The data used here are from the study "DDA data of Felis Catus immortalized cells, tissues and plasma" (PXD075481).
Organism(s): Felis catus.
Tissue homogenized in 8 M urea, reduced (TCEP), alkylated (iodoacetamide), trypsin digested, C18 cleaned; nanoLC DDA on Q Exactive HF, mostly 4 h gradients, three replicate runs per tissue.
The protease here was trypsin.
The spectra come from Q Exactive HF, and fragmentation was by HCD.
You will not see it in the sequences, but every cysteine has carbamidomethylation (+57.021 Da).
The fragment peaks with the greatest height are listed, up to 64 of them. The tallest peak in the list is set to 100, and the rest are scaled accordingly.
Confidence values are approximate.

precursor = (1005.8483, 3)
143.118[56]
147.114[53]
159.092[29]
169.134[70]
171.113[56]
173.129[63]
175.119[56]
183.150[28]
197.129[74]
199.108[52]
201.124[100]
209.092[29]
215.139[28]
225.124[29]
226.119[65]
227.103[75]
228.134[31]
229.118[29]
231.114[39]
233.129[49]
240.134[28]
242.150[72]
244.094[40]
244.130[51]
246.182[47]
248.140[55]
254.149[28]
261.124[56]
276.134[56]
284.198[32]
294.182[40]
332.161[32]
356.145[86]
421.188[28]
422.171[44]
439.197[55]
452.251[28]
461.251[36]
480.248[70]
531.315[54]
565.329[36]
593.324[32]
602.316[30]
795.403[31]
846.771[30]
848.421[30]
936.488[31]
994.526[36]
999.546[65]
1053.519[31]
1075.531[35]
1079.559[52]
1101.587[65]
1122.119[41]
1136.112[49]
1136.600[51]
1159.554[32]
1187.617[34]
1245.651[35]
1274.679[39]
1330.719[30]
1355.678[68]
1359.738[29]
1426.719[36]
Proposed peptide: QFYVSIQPPVGELMAPVFMSENEFKK
Assignment confidence: probable
Modifications: none
Chemical formula: C140H211N31O39S2
Intensity explained: 18%
Bond coverage: 7 of 25
From protein: AP-3 complex subunit beta (AP3B2, A0ABI8A451)
Residues: 1034-1059
Protein's organism: Felis catus
Assignments:
143.118[56] "?"
147.114[53] "y1"
159.092[29] "?"
169.134[70] "?"
171.113[56] "?"
173.129[63] "?"
175.119[56] "?"
183.150[28] "?"
197.129[74] "?"
199.108[52] "?"
201.124[100] "?"
209.092[29] "?"
215.139[28] "?"
225.124[29] "?"
226.119[65] "?"
227.103[75] "?"
228.134[31] "?"
229.118[29] "?"
231.114[39] "?"
233.129[49] "?"
240.134[28] "?"
242.150[72] "?"
244.094[40] "?"
244.130[51] "?"
246.182[47] "?"
248.140[55] "a2"
254.149[28] "?"
261.124[56] "?"
276.134[56] "b2"
284.198[32] "?"
294.182[40] "?"
332.161[32] "?"
356.145[86] "?"
421.188[28] "b3-H2O"
422.171[44] "b3-NH3"
439.197[55] "b3"
452.251[28] "?"
461.251[36] "?"
480.248[70] "?"
531.315[54] "?"
565.329[36] "?"
593.324[32] "?"
602.316[30] "?"
795.403[31] "?"
846.771[30] "?"
848.421[30] "b7-H2O"
936.488[31] "?"
994.526[36] "?"
999.546[65] "?"
1053.519[31] "?"
1075.531[35] "y19 2+"
1079.559[52] "?"
1101.587[65] "?"
1122.119[41] "?"
1136.112[49] "?"
1136.600[51] "?"
1159.554[32] "y9"
1187.617[34] "y21-NH3 2+"
1245.651[35] "?"
1274.679[39] "?"
1330.719[30] "?"
1355.678[68] "y11"
1359.738[29] "?"
1426.719[36] "y12"